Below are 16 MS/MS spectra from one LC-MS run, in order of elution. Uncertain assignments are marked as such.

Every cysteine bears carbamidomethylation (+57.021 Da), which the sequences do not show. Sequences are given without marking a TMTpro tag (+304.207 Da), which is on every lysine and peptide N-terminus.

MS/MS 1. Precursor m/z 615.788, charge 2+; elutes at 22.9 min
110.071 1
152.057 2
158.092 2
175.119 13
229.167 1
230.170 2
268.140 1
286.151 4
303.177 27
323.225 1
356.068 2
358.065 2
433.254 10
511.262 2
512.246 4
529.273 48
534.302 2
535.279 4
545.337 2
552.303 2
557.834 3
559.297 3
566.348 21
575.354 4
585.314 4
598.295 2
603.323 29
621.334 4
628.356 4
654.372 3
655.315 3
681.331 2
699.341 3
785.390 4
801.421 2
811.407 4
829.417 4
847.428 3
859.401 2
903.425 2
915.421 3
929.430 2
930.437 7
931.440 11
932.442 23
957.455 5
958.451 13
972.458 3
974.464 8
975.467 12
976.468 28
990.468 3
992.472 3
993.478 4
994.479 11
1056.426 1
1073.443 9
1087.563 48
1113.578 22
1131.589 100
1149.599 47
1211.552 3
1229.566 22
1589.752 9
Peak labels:
y1 +R	175.119
y2 +Q	303.177
y4 +PE	529.273
y1-NH3	158.092
y2-NH3	286.151
y4-H2O	511.262
y4-NH3	512.246
y5-H3PO4	598.295
y6-H3PO4	699.341
Plausible peptides:
- ETS(ph)PEQR - 90%
- ET(ph)SPEQR - 5%
The doubt is over which residue is modified.
Molecular formula: C41[13C]7H81N12[15N]2O21P; Calculated monoisotopic mass: 1229.5614 Da

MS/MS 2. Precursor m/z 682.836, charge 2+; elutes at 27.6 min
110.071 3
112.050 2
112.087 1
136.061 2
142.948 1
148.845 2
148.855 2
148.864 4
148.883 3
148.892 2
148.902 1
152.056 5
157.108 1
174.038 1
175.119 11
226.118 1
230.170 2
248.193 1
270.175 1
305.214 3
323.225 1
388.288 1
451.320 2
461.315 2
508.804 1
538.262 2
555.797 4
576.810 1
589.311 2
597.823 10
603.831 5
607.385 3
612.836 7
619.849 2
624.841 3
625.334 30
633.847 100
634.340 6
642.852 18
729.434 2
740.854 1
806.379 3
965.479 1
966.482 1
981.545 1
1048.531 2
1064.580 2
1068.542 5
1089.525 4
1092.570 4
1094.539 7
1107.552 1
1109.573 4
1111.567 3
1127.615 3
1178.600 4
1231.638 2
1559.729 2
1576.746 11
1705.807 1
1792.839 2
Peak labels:
y1 +R	175.119
y4 +YAE	538.262
b1 +R	461.315
y1-H2O	157.108
y7-H3PO4	806.379
b4-H3PO4	729.434
b7-H3PO4	1092.570
p-H3PO4(2+)	633.847
immonium R-NH3	112.087
tag ion	305.214
Plausible peptides:
- RAQS(ph)YAER - 90%
Molecular formula: C48[13C]7H91N16[15N]2O20P; Calculated monoisotopic mass: 1363.6570 Da

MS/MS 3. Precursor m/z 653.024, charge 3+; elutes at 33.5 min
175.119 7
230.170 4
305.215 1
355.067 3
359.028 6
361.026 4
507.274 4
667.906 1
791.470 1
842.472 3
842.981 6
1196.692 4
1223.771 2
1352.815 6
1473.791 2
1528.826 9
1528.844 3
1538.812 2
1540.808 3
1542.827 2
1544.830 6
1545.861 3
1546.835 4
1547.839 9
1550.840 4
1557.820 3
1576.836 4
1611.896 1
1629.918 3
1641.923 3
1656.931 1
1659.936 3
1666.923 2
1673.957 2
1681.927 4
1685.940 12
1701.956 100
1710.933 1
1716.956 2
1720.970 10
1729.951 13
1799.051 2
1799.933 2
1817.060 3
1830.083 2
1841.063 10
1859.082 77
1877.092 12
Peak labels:
y1 +R	175.119
b2 +SD	507.274
y4-H3PO4	791.470
y5-H3PO4	1223.771
y6-H3PO4	1352.815
b7-H3PO4(2+)	842.981
tag ion	305.215
Plausible peptides:
- SDEKS(ph)KDR - 90%
Molecular formula: C61[13C]21H141N16[15N]6O29P; Calculated monoisotopic mass: 1956.0499 Da

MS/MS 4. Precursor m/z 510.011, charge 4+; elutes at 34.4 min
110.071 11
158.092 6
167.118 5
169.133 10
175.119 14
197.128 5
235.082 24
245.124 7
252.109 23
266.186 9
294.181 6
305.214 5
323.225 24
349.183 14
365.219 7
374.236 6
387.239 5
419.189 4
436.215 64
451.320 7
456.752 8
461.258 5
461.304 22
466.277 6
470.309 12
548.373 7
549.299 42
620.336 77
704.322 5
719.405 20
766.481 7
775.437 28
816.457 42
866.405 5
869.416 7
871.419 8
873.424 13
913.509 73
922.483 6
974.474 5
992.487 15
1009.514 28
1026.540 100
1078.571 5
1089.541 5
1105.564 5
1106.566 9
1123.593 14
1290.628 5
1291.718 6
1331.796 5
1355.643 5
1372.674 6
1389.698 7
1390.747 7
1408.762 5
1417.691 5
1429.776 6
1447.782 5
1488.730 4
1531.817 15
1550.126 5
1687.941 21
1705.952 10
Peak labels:
y1 +R	175.119
y3 +SS	349.183
y4 +S	436.215
y5 +L	549.299
y6 +A	620.336
y7 +V	719.405
y8 +P	816.457
y9 +P	913.509
b10	1417.691
b11 +A	1488.730
y1-NH3	158.092
y2-NH3	245.124
y4-NH3	419.189
b7-H3PO4	1026.540
b8-H3PO4	1123.593
b11-H3PO4	1390.747
a10	1389.698
PV-CO internal	169.133
PV internal	197.128
PPV internal	294.181
PPVA internal	365.219
immonium H	110.071
tag ion	305.214
Plausible peptides:
- NHS(ph)GSRTPPVALSSSR - 40%
- NHSGSRT(ph)PPVALSSSR - 35%
- NHSGS(ph)RTPPVALSSSR - 25%
The doubt is over which residue is modified.

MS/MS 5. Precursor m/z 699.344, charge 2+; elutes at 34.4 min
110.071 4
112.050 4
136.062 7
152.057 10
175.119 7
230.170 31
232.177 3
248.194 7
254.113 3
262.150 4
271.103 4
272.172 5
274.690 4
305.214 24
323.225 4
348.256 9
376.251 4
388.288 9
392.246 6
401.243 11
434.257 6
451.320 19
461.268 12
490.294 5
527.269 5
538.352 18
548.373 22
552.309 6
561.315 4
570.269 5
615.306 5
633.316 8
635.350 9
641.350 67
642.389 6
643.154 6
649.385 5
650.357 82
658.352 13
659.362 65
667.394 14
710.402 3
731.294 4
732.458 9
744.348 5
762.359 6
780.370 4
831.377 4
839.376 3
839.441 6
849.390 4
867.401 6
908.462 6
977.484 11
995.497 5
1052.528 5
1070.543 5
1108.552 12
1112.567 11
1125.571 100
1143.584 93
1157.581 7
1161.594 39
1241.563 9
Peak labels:
y1 +K	451.320
y2 +S	538.352
y3 +E	667.394
y5 +GD	839.441
b1 +S	392.246
b4 +S(ph)GD	731.294
y3-H2O	649.385
y6-H3PO4	908.462
b2-H3PO4	461.268
b4-H3PO4	633.316
b5-H3PO4	762.359
b6-H3PO4	849.390
p-H3PO4(2+)	650.357
tag ion	305.214
Plausible peptides:
- SS(ph)GDESK - 99%
Molecular formula: C42[13C]14H95N10[15N]4O24P; Calculated monoisotopic mass: 1396.6732 Da

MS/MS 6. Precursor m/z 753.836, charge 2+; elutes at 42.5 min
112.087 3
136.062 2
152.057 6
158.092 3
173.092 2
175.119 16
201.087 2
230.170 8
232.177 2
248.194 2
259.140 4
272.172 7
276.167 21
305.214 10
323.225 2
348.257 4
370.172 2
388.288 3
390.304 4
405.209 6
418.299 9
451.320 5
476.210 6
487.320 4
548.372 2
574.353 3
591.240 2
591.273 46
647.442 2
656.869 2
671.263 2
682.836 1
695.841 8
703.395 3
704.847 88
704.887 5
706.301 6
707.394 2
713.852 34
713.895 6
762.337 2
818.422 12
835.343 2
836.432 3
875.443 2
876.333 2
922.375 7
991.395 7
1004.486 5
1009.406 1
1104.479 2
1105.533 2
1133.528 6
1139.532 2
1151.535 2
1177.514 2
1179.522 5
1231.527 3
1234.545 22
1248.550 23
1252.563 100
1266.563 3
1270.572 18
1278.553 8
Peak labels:
y1 +R	175.119
y2 +T	276.167
y3 +E	405.209
y5 +GE	591.273
y6 +D	706.301
y7 +E	835.343
y8 +S	922.375
b1 +I	418.299
y1-NH3	158.092
y2-NH3	259.140
y9-H3PO4	991.395
b2-H3PO4	487.320
b3-H3PO4	574.353
b4-H3PO4	703.395
b5-H3PO4	818.422
b6-H3PO4	875.443
b7-H3PO4	1004.486
b8-H3PO4	1133.528
a1	390.304
p-H3PO4(2+)	704.847
immonium R-NH3	112.087
tag ion	305.214
Plausible peptides:
- IS(ph)SEDGEETR - 98%
Molecular formula: C51[13C]7H97N14[15N]2O28P; Calculated monoisotopic mass: 1505.6571 Da

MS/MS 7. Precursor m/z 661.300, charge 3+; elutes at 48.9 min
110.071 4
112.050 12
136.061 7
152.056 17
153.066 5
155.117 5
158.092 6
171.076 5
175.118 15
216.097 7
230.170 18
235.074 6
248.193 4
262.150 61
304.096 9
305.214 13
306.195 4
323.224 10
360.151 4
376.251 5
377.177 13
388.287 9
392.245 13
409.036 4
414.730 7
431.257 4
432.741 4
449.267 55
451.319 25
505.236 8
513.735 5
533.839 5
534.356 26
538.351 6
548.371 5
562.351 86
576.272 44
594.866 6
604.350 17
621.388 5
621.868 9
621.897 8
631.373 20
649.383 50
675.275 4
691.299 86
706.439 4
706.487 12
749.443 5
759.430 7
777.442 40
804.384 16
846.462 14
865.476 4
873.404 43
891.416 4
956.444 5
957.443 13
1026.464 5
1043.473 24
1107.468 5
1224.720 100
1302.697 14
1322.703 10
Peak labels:
y1 +R	175.118
y2 +S	262.150
y3 +D	377.177
y4 +Q	505.236
y5 +A	576.272
y6 +D	691.299
y7 +I	804.384
b1 +S	392.245
b2 +G	449.267
b3 +L	562.351
b4 +S	649.383
b5 +Q	777.442
y1-NH3	158.092
y3-NH3	360.151
y8-H3PO4	873.404
y10-H3PO4	1107.468
b2-H2O	431.257
b4-H2O	631.373
b5-H2O	759.430
b6-H2O	846.462
a3	534.356
a4	621.388
a5	749.443
SQ internal	216.097
SM(ox) internal	235.074
tag ion	305.214
Plausible peptides:
- SGLSQSM(ox)S(ph)IDAQDSR - 90%
- SGLSQS(ph)M(ox)SIDAQDSR - 10%
The doubt is over which residue is modified.
Molecular formula: C69[13C]7H130N21[15N]2O34PS; Calculated monoisotopic mass: 1980.8784 Da

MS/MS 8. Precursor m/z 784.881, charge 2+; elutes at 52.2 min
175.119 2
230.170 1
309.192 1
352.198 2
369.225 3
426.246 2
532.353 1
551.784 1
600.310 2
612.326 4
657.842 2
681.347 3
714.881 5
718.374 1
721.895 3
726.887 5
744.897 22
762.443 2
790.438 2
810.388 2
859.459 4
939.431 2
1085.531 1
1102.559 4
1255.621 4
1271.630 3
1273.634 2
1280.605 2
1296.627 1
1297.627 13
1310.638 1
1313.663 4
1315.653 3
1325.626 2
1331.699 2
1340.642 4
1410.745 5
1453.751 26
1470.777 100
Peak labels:
y1 +R	175.119
y3 +PP	369.225
y4 +G	426.246
y5 +W	612.326
b2 +AR	532.353
b4 +EE	790.438
y3-NH3	352.198
y6-H3PO4	681.347
y7-H3PO4	810.388
b5-H3PO4	859.459
b5-H2O	939.431
b7-H3PO4	1102.559
b7-H3PO4(2+)	551.784
b8-H3PO4(2+)	600.310
a4	762.443
Plausible peptides:
- AREES(ph)WGPPR - 90%
Molecular formula: C59[13C]7H103N18[15N]2O22P; Calculated monoisotopic mass: 1567.7469 Da

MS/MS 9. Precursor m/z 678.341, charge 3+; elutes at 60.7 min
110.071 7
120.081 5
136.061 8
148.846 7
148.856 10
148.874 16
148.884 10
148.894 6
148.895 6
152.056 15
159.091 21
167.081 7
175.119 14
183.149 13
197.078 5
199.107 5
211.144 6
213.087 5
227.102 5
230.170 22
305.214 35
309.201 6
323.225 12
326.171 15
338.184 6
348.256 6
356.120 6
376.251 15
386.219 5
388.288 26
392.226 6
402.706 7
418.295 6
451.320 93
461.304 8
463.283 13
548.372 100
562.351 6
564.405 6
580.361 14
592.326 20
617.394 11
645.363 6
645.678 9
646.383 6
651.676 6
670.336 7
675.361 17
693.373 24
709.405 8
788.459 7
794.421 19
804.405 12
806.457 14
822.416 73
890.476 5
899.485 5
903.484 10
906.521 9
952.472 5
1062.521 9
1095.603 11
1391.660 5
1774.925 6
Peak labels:
y1 +K	451.320
y2 +P	548.372
b1 +A	376.251
b2 +S	463.283
b3 +E	592.326
b4 +T	693.373
b5 +E	822.416
y3-H3PO4	617.394
y3-H3PO4(2+)	309.201
y5-H3PO4	788.459
y6-H3PO4	903.484
b4-H2O	675.361
b5-H2O	804.405
a1	348.256
a5	794.421
p-H3PO4(3+)	645.678
PL-CO internal	183.149
EP-CO internal	199.107
PL internal	211.144
EP internal	227.102
PLD internal	326.171
tag ion	305.214
Plausible peptides:
- ASETEPLDGNS(ph)PK - 99%
Molecular formula: C71[13C]14H140N17[15N]4O33P; Calculated monoisotopic mass: 2032.0011 Da

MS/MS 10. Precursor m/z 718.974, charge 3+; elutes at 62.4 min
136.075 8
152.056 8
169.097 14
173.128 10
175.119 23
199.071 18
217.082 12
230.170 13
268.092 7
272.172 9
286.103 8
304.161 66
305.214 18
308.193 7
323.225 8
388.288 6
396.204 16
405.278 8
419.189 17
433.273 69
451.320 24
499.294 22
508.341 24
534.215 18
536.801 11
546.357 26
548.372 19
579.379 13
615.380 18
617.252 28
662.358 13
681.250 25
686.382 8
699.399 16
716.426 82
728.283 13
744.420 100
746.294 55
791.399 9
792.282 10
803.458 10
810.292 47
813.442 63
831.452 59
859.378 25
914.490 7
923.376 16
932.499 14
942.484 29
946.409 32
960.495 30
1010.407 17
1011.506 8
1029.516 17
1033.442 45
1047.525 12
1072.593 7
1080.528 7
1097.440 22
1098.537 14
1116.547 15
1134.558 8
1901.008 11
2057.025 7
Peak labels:
y1 +R	175.119
y2 +E	304.161
y3 +D	419.189
y4 +D	534.215
y5 +M(ox)	681.250
y6 +E	810.292
y7 +L	923.376
y8 +S	1010.407
y9 +S	1097.440
b1 +Q	433.273
b2 +L	546.357
y5-CH4SO	617.252
y6-CH4SO	746.294
y6-H2O	792.282
y7-CH4SO	859.378
y8-CH4SO	946.409
y9-CH4SO	1033.442
b3-H3PO4	615.380
b4-H3PO4	744.420
b5-H3PO4	831.452
b6-H3PO4	960.495
b7-H3PO4	1047.525
b8-H3PO4	1134.558
a1	405.278
ES-H2O internal	199.071
ES internal	217.082
tag ion	305.214
Plausible peptides:
- QLS(ph)ESESSLEM(ox)DDER - 98%
Molecular formula: C76[13C]7H137N20[15N]2O40PS; Calculated monoisotopic mass: 2153.8996 Da

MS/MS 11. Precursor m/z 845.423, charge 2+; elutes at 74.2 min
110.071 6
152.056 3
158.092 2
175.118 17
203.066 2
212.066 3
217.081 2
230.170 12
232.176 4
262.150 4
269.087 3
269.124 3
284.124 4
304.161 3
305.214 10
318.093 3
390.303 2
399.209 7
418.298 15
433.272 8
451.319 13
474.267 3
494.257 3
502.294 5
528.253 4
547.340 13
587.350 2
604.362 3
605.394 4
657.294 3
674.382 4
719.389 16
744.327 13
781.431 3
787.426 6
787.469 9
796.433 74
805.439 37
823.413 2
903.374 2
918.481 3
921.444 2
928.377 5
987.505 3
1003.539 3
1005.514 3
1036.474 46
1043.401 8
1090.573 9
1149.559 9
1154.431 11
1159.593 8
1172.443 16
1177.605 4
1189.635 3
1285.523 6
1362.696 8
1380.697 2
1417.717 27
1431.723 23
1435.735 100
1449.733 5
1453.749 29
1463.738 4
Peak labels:
y1 +R	175.118
y2 +E	304.161
y4 +AV	474.267
y5 +L	587.350
y6 +S	674.382
y7 +I	787.469
y9 +SE	1003.539
y10 +S	1090.573
b1 +Q	433.272
b5	903.374
y1-NH3	158.092
y11-H3PO4	1159.593
b2-H3PO4	502.294
b6-H3PO4	918.481
b7-H3PO4	1005.514
b9-H3PO4	1189.635
p-H3PO4(2+)	796.433
tag ion	305.214
Plausible peptides:
- QS(ph)SSEISLAVER - 98%
Molecular formula: C61[13C]7H118N17[15N]2O28P; Calculated monoisotopic mass: 1688.8307 Da

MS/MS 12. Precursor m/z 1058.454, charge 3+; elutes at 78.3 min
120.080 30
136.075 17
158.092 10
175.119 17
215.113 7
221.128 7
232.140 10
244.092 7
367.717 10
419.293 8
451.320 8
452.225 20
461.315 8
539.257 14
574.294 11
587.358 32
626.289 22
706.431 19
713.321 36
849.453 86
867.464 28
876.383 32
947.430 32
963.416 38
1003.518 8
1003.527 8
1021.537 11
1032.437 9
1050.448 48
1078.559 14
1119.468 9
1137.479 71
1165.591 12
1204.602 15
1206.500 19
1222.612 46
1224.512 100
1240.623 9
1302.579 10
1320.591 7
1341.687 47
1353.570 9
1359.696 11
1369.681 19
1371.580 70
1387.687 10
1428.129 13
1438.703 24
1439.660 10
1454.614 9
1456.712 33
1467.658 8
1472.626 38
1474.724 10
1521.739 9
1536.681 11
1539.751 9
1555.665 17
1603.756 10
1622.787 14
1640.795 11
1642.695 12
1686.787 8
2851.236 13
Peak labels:
y1 +R	175.119
y2 +G	232.140
y4 +GY	452.225
y5 +S	539.257
y6 +S	626.289
y7 +S	713.321
y8 +Y	876.383
y9 +S	963.416
y10 +S	1050.448
y11 +S	1137.479
y12 +S	1224.512
y13 +F	1371.580
y14 +T	1472.626
b1 +R	461.315
b5	947.430
b10	1320.591
b11 +F	1467.658
y1-NH3	158.092
y2-NH3	215.113
y10-H2O	1032.437
y11-H2O	1119.468
y12-H2O	1206.500
y13-H2O	1353.570
y14-H2O	1454.614
y15-CH4SO	1555.665
y16-CH4SO	1642.695
b3-H3PO4	587.358
b4-H3PO4(2+)	367.717
b5-H3PO4	849.453
b7-H3PO4	1021.537
b8-H3PO4	1078.559
b9-H3PO4	1165.591
b10-H3PO4	1222.612
b10-H2O	1302.579
b11-H3PO4	1369.681
b12-H3PO4	1456.712
b12-H2O	1536.681
b13-H3PO4	1603.756
a11	1439.660
immonium F	120.080
immonium Y	136.075
Plausible peptides:
- RGS(ph)FDATGSGFSM(ox)TFSSSSYSSSGYGR - 99%
Molecular formula: C125[13C]7H195N34[15N]2O51PS; Calculated monoisotopic mass: 3172.3406 Da

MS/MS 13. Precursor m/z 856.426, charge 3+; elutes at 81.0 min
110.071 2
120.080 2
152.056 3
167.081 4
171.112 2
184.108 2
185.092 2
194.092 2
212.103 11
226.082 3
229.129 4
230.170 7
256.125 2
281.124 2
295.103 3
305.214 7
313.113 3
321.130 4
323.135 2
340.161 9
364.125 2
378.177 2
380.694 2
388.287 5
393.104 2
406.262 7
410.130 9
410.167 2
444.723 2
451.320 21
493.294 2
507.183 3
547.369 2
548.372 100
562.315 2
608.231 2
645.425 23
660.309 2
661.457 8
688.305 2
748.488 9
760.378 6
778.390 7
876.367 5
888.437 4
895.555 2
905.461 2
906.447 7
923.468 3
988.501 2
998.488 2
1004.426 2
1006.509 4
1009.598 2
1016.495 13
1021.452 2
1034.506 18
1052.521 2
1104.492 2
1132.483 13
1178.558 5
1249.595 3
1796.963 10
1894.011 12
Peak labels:
y1 +K	451.320
y2 +P	548.372
y3 +L	661.457
y4 +S	748.488
y5 +F	895.555
y6 +N	1009.598
b1 +T	406.262
b2 +S	493.294
b5 +S(ph)TD	876.367
b6 +Q	1004.426
b7 +Q	1132.483
b3-H3PO4	562.315
b5-H3PO4	778.390
b6-H3PO4	906.447
b7-H3PO4	1034.506
a7	1104.492
PN-CO internal	184.108
PN internal	212.103
QPN internal	340.161
PNQSNF internal	688.305
immonium F	120.080
tag ion	305.214
Plausible peptides:
- TSS(ph)TDQQPNQSNFSLPK - 75%
- TSST(ph)DQQPNQSNFSLPK - 20%
The doubt is over which residue is modified.

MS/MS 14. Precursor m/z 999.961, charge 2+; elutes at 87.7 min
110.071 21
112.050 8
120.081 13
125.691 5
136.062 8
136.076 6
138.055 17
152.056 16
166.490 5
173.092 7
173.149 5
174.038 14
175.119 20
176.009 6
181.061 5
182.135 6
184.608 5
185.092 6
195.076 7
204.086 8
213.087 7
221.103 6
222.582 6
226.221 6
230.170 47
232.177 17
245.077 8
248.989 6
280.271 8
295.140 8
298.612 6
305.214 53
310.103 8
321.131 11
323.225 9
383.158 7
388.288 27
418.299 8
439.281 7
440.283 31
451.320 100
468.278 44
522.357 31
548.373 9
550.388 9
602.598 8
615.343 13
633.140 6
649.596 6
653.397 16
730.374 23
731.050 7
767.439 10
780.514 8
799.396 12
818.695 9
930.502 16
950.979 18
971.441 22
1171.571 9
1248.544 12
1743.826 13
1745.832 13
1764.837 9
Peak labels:
y1 +K	451.320
y2 +A	522.357
y3 +M	653.397
y4 +N	767.439
y5 +Y	930.502
b1 +Y	468.278
b2 +F	615.343
b3 +D	730.374
y8-H3PO4	1171.571
b4-H3PO4	799.396
b6-H3PO4	971.441
b8-H3PO4	1248.544
a1	440.283
p-H3PO4(2+)	950.979
immonium F	120.081
immonium Y	136.076
tag ion	305.214
Plausible peptides:
- YFDS(ph)GDYNMAK - 99%
Molecular formula: C74[13C]14H130N15[15N]4O29PS; Calculated monoisotopic mass: 1997.9091 Da

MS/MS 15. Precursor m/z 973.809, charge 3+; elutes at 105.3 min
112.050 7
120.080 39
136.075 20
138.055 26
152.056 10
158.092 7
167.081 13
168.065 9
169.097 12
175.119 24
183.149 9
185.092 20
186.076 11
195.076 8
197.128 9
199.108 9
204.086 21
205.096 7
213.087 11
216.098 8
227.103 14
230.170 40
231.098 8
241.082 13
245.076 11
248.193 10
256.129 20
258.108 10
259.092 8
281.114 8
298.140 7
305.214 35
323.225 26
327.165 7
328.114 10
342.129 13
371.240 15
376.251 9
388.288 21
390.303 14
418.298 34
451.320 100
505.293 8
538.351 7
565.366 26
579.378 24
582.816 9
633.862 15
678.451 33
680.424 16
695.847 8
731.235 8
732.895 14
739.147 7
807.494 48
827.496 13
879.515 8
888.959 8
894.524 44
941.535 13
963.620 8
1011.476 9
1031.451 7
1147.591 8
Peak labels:
y1 +K	451.320
y2 +Q	579.378
y3 +T	680.424
y4 +F	827.496
y5 +N	941.535
b1 +I	418.298
b2 +F	565.366
b3 +I	678.451
b4 +E	807.494
b5 +S	894.524
a1	390.303
immonium F	120.080
tag ion	305.214
Plausible peptides:
- IFIESSS(ph)DQEETEVNFTQK - 45%
- IFIESS(ph)SDQEETEVNFTQK - 45%
- IFIESSSDQEET(ph)EVNFTQK - 10%
The doubt is over which residue is modified.

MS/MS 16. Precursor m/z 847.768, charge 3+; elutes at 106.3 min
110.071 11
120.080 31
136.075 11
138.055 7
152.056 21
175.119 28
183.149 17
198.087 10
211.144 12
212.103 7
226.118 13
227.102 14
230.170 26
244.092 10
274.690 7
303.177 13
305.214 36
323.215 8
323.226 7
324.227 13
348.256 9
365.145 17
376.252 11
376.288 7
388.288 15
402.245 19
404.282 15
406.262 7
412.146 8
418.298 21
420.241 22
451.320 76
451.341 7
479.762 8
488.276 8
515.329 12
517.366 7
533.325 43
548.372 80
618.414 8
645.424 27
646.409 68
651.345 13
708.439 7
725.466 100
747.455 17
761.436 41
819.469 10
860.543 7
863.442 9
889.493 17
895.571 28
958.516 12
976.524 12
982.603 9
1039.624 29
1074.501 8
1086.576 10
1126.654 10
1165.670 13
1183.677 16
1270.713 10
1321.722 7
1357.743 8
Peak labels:
y1 +R	175.119
y2 +Q	303.177
y3 +V	402.245
y4 +L	515.329
y6 +PL	725.466
y8 +GL	895.571
y9 +S	982.603
y10 +G	1039.624
y11 +S	1126.654
y12 +G	1183.677
y13 +S	1270.713
y14 +S	1357.743
b1 +D	420.241
b2 +L	533.325
b3 +I	646.409
b4 +D	761.436
b5 +Q	889.493
y6-NH3	708.439
y12-H2O	1165.670
b6-H3PO4	958.516
b7-H3PO4	1086.576
a3	618.414
LP-CO internal	183.149
LP internal	211.144
DQ internal	244.092
LPL internal	324.227
tag ion	305.214
Plausible peptides:
- DLIDQS(ph)QSSGSGSGLPLLVQR - 80%
- DLIDQSQS(ph)SGSGSGLPLLVQR - 15%
The doubt is over which residue is modified.

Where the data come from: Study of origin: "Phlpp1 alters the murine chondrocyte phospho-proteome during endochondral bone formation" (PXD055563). Sample source (organism): Mus musculus. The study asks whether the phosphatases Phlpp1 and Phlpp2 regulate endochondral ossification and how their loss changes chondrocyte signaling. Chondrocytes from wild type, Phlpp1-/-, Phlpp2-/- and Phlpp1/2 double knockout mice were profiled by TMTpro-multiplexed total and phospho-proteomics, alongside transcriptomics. Sample conditions: material: chondrocytes; extract: phosphopeptide enriched (Fe-NTA); fraction: 10. Protein digestion was performed with trypsin. Recorded on Orbitrap Fusion Lumos.